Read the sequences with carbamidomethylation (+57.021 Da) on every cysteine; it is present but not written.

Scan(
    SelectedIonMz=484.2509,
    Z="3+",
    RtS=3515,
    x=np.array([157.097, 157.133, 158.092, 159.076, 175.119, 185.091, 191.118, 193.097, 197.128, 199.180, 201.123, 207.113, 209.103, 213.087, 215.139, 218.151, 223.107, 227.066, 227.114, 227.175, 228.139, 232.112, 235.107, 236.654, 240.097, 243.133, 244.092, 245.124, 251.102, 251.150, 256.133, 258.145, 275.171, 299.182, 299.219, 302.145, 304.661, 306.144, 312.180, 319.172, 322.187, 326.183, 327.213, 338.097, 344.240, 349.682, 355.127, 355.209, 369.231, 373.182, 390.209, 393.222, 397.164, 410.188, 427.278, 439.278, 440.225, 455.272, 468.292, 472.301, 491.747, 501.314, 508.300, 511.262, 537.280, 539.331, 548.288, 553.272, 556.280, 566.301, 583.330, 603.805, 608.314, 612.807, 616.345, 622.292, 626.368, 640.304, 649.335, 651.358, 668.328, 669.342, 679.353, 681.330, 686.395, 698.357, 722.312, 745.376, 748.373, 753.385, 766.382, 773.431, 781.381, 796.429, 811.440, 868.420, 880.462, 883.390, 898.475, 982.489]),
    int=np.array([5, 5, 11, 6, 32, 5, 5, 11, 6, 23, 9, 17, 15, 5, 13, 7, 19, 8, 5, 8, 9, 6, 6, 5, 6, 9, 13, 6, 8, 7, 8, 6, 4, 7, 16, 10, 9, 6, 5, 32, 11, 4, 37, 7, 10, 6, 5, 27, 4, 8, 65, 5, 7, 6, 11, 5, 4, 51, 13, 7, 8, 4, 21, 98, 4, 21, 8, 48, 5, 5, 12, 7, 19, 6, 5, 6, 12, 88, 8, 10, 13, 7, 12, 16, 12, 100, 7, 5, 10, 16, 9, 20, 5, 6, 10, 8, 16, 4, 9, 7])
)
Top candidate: RGIQQDLSYAGSR - high, 99%
Mods: none | Monoisotopic mass: 1449.7324 Da | Mass error: -1.1 ppm | From protein: Elongation factor 4 (lepA, Q5LUS0) | Organism: Ruegeria pomeroyi | Observed mass: 1449.731 Da | Residues whose order the peaks leave open: R1-I3, G11-S12
Fragment assignments: 158.092 is y1-NH3; 175.119 is y1; 201.123 is int. LS; 207.113 is int. YA-CO; 223.107 is int. SY-CO; 228.139 is b4++; 235.107 is int. YA; 244.092 is int. QD; 245.124 is y2-NH3; 251.102 is int. SY; 299.219 is a3; 302.145 is y3-NH3; 319.172 is y3; 327.213 is b3; 349.682 is b6++; 373.182 is y4-NH3; 390.209 is y4; 427.278 is a4; 455.272 is b4; 553.272 is y5; 566.301 is b5-NH3; 583.330 is b5; 622.292 is y6-H2O; 640.304 is y6; 681.330 is b6-NH3; 698.357 is b6; 753.385 is y7; 811.440 is b7; 868.420 is y8; 880.462 is b8-H2O; 898.475 is b8
Likely interfering peptide: AARPDPASFAIHAK, 3+, precursor 484.60. Ions: 218.151 is y2; 299.182 is b3; 355.209 is y3; 468.292 is y4; 511.262 is b5; 539.331 is y5; 608.314 is b6; 679.353 is b7; 686.395 is y6; 766.382 is b8; 773.431 is y7

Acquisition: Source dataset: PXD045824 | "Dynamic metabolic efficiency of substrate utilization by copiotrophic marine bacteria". Organisms in this study: Alteromonas macleodii and Ruegeria pomeroyi DSS-3. Experimental condition: strain: DSS-3; material: cells; medium: acetate. Protein cleavage by trypsin. Acquisition was done on Orbitrap Fusion.